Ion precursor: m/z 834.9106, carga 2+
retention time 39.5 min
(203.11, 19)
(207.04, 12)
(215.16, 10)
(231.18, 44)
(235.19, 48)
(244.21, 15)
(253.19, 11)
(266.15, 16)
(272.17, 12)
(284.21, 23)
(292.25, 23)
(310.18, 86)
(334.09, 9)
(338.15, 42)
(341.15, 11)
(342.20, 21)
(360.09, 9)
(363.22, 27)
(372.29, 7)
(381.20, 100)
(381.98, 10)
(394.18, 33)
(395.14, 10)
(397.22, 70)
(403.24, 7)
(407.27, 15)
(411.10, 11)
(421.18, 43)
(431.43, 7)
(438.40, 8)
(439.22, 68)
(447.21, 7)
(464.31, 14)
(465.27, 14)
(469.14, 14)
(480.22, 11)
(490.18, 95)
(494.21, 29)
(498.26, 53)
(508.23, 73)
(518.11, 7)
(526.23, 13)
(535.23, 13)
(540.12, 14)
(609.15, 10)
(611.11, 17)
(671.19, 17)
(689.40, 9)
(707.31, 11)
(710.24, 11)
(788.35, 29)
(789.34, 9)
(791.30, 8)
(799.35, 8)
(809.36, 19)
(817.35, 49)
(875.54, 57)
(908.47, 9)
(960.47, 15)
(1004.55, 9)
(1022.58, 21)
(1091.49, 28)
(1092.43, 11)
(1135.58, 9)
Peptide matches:
* TEYALSEPNEQFIK (90%)
Modifications: none
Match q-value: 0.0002
Protein match: Toxin YeeF (yeeF, O31506)
Order not shown by the fragments: T1-E2, A4-L5, P8-E10, F12-K14
Explained peaks:
mz,ion
407.27,y3
535.23,y4
875.54,y7
438.40,y7++
1004.55,y8
1091.49,y9
231.18,b2
394.18,b3
518.11,y4-NH3
447.21,b4-H2O
203.11,a2
395.14,b3 M+1
1092.43,y9 M+1

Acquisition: In terms of species, the sample is from Bacillus subtilis subsp. subtilis NCIB 3610 = ATCC 6051 = DSM 10. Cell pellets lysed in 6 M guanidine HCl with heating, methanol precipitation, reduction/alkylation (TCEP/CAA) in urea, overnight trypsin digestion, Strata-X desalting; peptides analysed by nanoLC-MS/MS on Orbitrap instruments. Enzyme used for proteolysis: trypsin. Fragmentation technique: HCD. Fragment tolerance: 0.5 m/z.